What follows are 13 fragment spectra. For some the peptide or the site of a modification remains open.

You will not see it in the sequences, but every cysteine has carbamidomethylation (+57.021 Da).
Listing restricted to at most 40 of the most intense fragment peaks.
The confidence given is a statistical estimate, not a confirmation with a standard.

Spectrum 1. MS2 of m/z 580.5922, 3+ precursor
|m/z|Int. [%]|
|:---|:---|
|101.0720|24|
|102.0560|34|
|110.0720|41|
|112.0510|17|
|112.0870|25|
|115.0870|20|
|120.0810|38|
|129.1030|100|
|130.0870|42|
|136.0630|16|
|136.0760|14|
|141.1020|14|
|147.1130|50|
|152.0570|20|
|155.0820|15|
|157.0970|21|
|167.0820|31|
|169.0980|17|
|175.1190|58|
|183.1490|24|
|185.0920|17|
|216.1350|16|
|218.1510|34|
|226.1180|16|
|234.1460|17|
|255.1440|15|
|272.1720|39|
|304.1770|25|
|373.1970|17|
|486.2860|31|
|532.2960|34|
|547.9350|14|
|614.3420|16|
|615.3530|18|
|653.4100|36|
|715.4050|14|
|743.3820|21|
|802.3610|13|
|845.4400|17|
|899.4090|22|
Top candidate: not identified

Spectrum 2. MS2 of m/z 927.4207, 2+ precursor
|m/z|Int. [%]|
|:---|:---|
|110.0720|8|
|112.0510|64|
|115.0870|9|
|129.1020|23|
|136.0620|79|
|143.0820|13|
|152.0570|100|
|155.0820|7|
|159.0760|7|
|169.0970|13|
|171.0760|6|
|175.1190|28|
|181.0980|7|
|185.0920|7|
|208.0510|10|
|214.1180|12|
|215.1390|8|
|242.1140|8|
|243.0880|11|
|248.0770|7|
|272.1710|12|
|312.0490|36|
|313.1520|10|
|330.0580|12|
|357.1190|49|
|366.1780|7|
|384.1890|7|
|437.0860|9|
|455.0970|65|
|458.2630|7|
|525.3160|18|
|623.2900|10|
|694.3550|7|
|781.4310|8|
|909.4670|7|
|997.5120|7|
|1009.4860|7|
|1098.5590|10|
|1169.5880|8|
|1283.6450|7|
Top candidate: AAASTANATTDQQPRLS[Phospho]A, probability 0.99
Calculated monoisotopic mass: 1852.8316 Da | Backbone bonds with an ion: 3 of 17
Ion assignments: 115.0870 a2 | 143.0820 b2 | 159.0760 y2-98 | 214.1180 b3 | 384.1890 b5-18 | 525.3160 y5-98 | 623.2900 y5 | 781.4310 y7-98 | 997.5120 y9-98 | 1098.5590 y10-98 | 1169.5880 y11-98 | 1283.6450 y12-98

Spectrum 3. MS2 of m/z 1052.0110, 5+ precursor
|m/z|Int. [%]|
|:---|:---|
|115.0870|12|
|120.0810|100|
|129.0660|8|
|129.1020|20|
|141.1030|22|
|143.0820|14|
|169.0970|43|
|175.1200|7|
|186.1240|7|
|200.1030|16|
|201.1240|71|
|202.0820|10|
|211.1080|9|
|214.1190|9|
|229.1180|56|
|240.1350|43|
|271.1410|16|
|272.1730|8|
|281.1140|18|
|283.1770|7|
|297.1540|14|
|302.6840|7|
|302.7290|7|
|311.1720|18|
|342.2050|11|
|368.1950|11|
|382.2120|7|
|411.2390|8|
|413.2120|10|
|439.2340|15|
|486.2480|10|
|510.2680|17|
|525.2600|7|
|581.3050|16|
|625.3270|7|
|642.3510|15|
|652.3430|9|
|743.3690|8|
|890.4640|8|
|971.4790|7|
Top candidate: none found

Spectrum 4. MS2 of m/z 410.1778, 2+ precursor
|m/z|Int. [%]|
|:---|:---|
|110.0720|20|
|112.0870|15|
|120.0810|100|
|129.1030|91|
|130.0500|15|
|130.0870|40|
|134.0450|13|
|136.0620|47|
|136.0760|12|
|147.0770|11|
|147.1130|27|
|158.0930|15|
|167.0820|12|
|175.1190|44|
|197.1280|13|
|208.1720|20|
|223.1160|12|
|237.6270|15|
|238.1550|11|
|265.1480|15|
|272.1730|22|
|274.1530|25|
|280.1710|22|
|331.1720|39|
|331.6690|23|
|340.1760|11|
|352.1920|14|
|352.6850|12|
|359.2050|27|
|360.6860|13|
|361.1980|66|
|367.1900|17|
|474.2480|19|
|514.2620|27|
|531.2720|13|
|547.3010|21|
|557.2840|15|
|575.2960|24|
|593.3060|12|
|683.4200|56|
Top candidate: EDESSPR, probability 0.30
Ion assignments: 112.0870 immonium R-17 | 158.0930 y1-17 | 175.1190 y1 | 272.1730 y2 | 359.2050 y3

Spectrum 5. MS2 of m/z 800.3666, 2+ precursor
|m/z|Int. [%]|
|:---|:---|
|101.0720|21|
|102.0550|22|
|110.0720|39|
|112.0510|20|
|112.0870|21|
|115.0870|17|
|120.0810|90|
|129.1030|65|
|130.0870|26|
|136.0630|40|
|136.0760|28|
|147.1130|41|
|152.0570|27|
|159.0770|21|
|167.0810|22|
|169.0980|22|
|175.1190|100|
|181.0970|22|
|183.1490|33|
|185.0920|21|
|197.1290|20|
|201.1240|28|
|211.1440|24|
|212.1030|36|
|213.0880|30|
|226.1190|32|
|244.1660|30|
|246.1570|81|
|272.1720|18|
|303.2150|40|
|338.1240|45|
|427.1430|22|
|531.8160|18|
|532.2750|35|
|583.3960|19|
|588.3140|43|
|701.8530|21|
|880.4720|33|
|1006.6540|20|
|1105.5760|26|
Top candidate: no confident match

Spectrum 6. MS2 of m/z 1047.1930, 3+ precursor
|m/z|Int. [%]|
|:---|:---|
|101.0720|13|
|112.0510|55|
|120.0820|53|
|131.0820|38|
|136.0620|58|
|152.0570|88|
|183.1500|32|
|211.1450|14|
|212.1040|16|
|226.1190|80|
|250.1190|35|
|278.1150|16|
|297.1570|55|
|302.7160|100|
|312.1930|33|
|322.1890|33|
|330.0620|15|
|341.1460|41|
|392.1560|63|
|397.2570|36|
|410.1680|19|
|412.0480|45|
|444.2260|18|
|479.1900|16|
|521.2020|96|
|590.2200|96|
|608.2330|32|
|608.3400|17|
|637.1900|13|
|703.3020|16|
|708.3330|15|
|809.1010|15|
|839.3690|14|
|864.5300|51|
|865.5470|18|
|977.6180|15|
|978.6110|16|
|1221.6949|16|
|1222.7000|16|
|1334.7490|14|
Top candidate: unidentified

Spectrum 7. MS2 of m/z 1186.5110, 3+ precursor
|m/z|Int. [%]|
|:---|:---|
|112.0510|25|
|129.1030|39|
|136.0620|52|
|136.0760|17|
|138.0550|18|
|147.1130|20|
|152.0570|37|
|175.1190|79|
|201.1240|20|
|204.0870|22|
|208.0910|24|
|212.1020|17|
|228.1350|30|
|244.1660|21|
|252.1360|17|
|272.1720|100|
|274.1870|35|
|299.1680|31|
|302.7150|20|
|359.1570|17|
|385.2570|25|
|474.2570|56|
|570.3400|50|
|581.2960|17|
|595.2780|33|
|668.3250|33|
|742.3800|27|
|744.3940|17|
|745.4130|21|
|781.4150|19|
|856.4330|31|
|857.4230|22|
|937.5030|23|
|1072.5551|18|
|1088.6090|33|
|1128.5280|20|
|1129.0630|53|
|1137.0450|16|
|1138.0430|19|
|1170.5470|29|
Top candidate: unassigned

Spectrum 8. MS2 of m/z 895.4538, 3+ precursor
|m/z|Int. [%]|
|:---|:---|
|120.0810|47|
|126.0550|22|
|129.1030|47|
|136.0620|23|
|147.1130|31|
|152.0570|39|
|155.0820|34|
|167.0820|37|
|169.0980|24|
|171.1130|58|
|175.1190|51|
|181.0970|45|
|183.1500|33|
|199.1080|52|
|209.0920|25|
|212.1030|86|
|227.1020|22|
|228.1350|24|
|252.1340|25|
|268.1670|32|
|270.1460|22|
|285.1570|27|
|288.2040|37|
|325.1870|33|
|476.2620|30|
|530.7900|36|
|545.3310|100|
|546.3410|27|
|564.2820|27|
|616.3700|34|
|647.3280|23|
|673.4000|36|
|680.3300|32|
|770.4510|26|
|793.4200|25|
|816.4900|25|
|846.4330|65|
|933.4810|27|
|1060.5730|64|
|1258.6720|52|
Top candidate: LNGINS[Phospho]PPASPNLAPTPGLLTSDMVK, probability 0.65 or LNGINSPPAS[Phospho]PNLAPTPGLLTSDMVK, probability 0.20
The peaks do not settle the modification site.
Ion assignments (first sequence): 129.1030 y1-18 | 147.1130 y1 | 228.1350 b2 | 252.1340 internal APT-18 | 268.1670 internal PGL | 270.1460 internal APT | 285.1570 b3 | 325.1870 internal PNL | 530.7900 y10(2+) | 564.2820 internal PPASPN | 680.3300 y6 | 793.4200 y7 | 933.4810 b10-98 | 1060.5730 y10 | 1258.6720 y12

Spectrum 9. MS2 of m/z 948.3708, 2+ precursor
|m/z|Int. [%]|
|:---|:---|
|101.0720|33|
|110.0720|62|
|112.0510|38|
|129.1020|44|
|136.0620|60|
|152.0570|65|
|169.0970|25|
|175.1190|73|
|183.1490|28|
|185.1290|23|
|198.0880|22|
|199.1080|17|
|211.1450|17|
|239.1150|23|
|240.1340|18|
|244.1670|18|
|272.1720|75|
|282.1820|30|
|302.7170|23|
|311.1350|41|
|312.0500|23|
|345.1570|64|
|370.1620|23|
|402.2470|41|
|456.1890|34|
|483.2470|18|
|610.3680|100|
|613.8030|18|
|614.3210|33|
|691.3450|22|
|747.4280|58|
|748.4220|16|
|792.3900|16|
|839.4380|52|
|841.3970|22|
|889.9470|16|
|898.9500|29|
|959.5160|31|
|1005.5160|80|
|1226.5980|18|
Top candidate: [Gln->pyro-Glu]-QFSQS[Phospho]S[Phospho]EPDHPIQPR, probability 0.40 or [Gln->pyro-Glu]-QFS[Phospho]QS[Phospho]SEPDHPIQPR, probability 0.30 or [Gln->pyro-Glu]-QFS[Phospho]QSS[Phospho]EPDHPIQPR, probability 0.20
The peaks do not settle the modification site.
Ion assignments (first sequence): 101.0720 immonium Q | 110.0720 immonium H | 175.1190 y1 | 272.1720 y2 | 456.1890 b4-18 | 610.3680 y5 | 747.4280 y6 | 959.5160 y8

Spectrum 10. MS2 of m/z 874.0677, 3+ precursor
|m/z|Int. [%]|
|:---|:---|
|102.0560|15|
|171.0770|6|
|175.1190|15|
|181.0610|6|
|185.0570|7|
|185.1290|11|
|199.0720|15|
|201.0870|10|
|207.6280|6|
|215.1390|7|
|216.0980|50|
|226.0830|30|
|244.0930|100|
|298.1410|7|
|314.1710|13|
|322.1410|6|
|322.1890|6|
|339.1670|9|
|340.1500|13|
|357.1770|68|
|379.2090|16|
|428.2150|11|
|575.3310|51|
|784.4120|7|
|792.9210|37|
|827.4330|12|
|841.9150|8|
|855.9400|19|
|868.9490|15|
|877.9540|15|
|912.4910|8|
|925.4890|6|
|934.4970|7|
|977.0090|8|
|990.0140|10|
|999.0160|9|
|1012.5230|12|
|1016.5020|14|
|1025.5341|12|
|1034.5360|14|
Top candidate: NELAELTS[Phospho]PTLTRPGSMS[Phospho]PVGFR, probability 0.70 or NELAELTS[Phospho]PTLTRPGS[Phospho]MSPVGFR, probability 0.10
The peaks do not settle the modification site.
Ion assignments (first sequence): 102.0560 immonium E | 175.1190 y1 | 185.1290 internal LA | 201.0870 internal AE | 215.1390 internal LT | 216.0980 a2 | 226.0830 b2-18 | 244.0930 b2 | 314.1710 internal ELA | 322.1890 y2 | 339.1670 b3-18 | 340.1500 b3-17 | 357.1770 b3 | 379.2090 y3 | 428.2150 b4 | 575.3310 y5 | 792.9210 y15-98(2+) | 841.9150 y15(2+) | 1016.5020 y10-98

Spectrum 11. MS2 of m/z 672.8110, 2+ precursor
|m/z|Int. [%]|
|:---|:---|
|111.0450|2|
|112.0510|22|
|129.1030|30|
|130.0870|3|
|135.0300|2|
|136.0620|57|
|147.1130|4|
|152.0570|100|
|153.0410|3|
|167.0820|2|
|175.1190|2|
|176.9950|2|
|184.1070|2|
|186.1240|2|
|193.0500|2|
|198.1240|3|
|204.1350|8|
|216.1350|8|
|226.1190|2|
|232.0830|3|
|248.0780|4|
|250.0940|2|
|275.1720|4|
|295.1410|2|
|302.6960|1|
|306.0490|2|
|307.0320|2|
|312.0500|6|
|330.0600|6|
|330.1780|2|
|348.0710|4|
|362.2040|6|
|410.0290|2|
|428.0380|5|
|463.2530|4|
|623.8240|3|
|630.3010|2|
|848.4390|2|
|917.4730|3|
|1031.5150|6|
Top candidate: SKNS[Phospho]SANLTSAGK, probability 0.80 or SKNSS[Phospho]ANLTSAGK, probability 0.15
The peaks do not settle the modification site.
Ion assignments (first sequence): 129.1030 y1-18 | 130.0870 y1-17 | 147.1130 y1 | 186.1240 y2-18 | 198.1240 b2-18 | 204.1350 y2 | 216.1350 b2 | 275.1720 y3 | 330.1780 b3 | 362.2040 y4 | 463.2530 y5 | 623.8240 parent-98(2+) | 917.4730 y10-98 | 1031.5150 y11-98

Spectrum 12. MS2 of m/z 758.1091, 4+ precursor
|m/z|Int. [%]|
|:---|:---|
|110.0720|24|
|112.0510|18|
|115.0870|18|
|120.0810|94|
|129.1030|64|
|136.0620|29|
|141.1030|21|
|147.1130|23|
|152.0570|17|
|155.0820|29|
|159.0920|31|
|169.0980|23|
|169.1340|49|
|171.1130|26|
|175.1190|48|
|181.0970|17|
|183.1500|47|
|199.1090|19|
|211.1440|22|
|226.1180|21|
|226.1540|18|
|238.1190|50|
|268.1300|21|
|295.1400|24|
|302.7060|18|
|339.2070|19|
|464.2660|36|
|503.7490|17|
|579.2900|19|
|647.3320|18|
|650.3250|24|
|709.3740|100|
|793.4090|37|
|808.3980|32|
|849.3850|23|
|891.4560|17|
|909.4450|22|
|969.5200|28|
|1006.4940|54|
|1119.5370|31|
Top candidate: IPGPGHGQFPMPAS[Phospho]PAFGPVPTSAADFAAR isolated at M+1, probability 0.90
Calculated monoisotopic mass: 3027.4103 Da | Backbone bonds with an ion: 10 of 29
Ion assignments: 110.0720 immonium H | 120.0810 immonium F | 175.1190 y1 | 183.1500 a2 | 211.1440 b2 | 464.2660 y4 | 503.7490 y10(2+) | 579.2900 y5 | 650.3250 y6 | 808.3980 y8 | 891.4560 b9 | 909.4450 y9 | 1006.4940 y10 | 1119.5370 b11

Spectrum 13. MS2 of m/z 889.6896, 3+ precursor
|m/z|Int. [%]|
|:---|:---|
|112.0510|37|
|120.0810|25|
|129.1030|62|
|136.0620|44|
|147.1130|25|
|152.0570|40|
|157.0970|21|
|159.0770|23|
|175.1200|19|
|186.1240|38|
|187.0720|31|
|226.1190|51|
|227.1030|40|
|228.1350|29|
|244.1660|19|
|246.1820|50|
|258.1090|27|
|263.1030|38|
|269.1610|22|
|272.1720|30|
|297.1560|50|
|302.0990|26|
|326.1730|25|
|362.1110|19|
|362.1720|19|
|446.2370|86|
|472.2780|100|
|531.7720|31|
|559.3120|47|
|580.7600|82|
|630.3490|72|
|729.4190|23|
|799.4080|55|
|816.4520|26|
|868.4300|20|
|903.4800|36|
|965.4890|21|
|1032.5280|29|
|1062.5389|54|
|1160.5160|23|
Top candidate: GVS[Phospho]APSS[Phospho]TTGVDADDDESSVASPEVK, probability 0.20 or GVS[Phospho]APS[Phospho]STTGVDADDDESSVASPEVK, probability 0.20 or GVS[Phospho]APSST[Phospho]TGVDADDDESSVASPEVK, probability 0.10 or GVS[Phospho]APSSTT[Phospho]GVDADDDESSVASPEVK, probability 0.10
The peaks do not settle the modification site.
Ion assignments (first sequence): 129.1030 a2 | 147.1130 y1 | 157.0970 b2 | 159.0770 internal TG | 187.0720 internal DA | 226.1190 b3-98 | 227.1030 internal PE | 246.1820 y2 | 297.1560 b4-98 | 302.0990 internal DAD | 326.1730 internal PEV | 472.2780 y4 | 559.3120 y5 | 630.3490 y6 | 729.4190 y7 | 816.4520 y8 | 903.4800 y9 | 1032.5280 y10

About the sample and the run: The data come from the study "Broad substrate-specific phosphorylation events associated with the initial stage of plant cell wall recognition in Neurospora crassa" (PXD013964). The specimen is from Neurospora crassa. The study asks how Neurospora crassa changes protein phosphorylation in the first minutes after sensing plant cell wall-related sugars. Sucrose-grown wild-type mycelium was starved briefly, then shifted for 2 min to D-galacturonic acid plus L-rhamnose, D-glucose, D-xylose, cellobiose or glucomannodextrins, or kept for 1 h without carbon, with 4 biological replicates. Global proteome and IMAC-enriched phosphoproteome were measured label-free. Protease used: trypsin. Measured on Q Exactive.